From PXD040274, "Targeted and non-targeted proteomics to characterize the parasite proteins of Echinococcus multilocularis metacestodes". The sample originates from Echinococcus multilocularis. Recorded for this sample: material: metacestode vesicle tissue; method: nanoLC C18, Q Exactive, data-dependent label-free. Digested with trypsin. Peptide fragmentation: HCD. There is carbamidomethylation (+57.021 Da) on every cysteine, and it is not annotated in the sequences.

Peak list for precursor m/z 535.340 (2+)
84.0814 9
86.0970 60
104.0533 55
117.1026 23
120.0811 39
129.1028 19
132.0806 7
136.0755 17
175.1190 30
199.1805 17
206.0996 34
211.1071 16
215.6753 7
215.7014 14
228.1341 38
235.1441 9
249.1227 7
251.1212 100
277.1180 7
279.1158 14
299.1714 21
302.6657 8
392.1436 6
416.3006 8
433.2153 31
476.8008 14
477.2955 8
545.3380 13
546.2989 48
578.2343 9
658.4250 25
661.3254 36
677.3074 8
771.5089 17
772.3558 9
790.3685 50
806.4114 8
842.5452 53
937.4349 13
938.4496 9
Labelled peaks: 175.1190 (y1 +R); 416.3006 (y3 +LK); 545.3380 (y4 +E); 658.4250 (y5 +I); 771.5089 (y6 +I); 842.5452 (y7 +A); 228.1341 (b2 +VQ); 299.1714 (b3 +A); 476.8008 (y8-H2O++); 477.2955 (y8-NH3++); 211.1071 (b2-NH3); 84.0814 (imm. K-NH3); 86.0970 (imm. L/I)
Leading candidate: VQAIIELKR - 0.99
Chemical formula: C48H88N14O13 | Calculated mass: 1068.6655 Da | Share of listed intensity explained: 34% | Bond coverage: 6 of 8 | Observed mass: 1068.665 Da | Residues whose order the peaks leave open: V1-Q2, L7-K8
Probable second peptide in the scan: MFEDLGNSR, 2+, precursor 534.74. Ions: 279.1158 (b2); 433.2153 (y4); 546.2989 (y5); 661.3254 (y6); 790.3685 (y7); 937.4349 (y8)